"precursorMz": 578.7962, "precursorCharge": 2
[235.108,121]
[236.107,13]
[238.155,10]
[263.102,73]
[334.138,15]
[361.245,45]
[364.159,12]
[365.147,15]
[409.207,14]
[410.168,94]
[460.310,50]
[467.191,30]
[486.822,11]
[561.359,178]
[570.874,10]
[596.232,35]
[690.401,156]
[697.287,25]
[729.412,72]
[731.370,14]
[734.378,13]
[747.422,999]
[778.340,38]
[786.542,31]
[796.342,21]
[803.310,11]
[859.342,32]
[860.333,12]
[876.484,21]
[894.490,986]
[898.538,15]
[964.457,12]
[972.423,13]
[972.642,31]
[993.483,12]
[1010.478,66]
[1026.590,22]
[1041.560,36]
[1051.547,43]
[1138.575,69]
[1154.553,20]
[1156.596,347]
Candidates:
#1 DFFGETVK(hib)K (prob. 90%)
PTMs: hydroxyisobutyrylation on K8 | Mass error: -2.9 ppm | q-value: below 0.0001 | Protein: Glutathione S-transferase kappa 1 (Gstk1, Q9DCM2) | Residues: 86-94 | Taxon: Mus musculus | Measured neutral mass: 1155.578 Da | Order taken from the database: none
Explained peaks:
235.108  a2
263.102  b2
334.138  internal FGE
361.245  y2
410.168  b3
460.310  y3
467.191  b4
561.359  y4
596.232  b5
690.401  y5
697.287  b6
729.412  y6-H2O
747.422  y6
778.340  b7-H2O
796.342  b7
876.484  y7-H2O
894.490  y7
1010.478  b8
1041.560  y8

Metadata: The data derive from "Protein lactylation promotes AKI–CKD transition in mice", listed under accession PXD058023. Species: Mus musculus. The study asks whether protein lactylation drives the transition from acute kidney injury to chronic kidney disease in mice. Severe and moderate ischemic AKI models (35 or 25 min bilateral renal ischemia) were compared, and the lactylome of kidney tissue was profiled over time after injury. The sample: material: kidney. Protease: trypsin. Instrument for these spectra: timsTOF Pro. Charge deconvolution was applied to those fragments whose charge was readable.